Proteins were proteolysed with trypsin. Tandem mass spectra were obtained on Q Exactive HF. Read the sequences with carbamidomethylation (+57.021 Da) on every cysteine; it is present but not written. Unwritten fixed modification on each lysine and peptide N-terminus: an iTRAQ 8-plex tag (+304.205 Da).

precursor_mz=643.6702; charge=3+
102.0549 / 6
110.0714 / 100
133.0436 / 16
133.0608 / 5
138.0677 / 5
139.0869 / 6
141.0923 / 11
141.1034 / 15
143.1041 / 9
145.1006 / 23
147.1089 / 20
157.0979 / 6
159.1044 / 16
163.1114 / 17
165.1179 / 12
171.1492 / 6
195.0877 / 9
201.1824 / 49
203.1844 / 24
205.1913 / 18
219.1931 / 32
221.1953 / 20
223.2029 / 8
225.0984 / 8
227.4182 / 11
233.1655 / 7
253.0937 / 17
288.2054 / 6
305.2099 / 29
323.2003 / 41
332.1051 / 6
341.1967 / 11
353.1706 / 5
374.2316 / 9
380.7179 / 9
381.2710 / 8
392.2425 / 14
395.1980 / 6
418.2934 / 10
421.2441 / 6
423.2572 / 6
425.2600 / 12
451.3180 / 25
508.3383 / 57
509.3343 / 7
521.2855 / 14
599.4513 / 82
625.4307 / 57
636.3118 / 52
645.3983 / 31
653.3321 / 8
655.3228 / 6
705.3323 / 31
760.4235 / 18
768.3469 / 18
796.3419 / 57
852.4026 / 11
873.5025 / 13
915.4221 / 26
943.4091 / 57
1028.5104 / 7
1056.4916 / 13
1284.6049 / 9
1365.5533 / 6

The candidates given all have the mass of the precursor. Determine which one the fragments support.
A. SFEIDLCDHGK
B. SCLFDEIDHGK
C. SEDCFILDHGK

SEDCFILDHGK, option C. Looking at matched b and y ions, we get 8 for A, 10 for B and 14 for C.

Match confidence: confident, 99%
Peak identities:
451.32  y1
508.34  y2
645.40  y3
323.20  y3++
760.42  y4
380.72  y4++
873.50  y5
392.24  b1
521.29  b2
636.31  b3
796.34  b4
943.41  b5
1056.49  b6
1284.60  b8
768.35  a4
195.09  internal HG
225.10  internal DH-CO
253.09  internal DH
102.05  immonium E
110.07  immonium H
133.04  immonium C(cam)
305.21  tag ion